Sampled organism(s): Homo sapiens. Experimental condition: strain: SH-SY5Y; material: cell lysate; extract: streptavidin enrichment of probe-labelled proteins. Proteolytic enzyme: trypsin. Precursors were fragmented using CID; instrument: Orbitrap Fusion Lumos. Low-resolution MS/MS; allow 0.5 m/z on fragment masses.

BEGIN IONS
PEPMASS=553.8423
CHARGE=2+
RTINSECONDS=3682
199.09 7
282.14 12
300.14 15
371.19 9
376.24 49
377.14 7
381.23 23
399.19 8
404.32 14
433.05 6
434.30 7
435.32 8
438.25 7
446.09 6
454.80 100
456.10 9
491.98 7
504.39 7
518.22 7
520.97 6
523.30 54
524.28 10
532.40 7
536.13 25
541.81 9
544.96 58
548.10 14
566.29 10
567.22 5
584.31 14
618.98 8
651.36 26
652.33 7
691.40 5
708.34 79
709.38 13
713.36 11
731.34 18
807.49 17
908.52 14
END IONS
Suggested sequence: VVTVGQFK[+229.1629]
ID confidence: almost certain, 99%
Modifications: a TMT 6/10/11-plex tag on K8; Error: +0.2 ppm; Backbone bonds with an ion: 7 of 7; Protein match: Vacuolar protein sorting-associated protein 29 (VPS29, Q9UBQ0); Protein positions: 74-81
Identified fragments: [(199.09, "b2"), (282.14, "b3-H2O"), (300.14, "b3"), (371.19, "a4"), (376.24, "y1"), (377.14, "y1 M+1"), (381.23, "b4-H2O"), (399.19, "b4"), (404.32, "y5++"), (438.25, "b5-H2O"), (454.80, "y6++"), (456.10, "b5"), (504.39, "y7++"), (523.30, "y2"), (524.28, "y2 M+1"), (544.96, "precursor-H2O++"), (566.29, "b6-H2O"), (584.31, "b6"), (651.36, "y3"), (652.33, "y3 M+1"), (691.40, "y4-NH3"), (708.34, "y4"), (709.38, "y4 M+1"), (713.36, "b7-H2O"), (731.34, "b7"), (807.49, "y5"), (908.52, "y6")]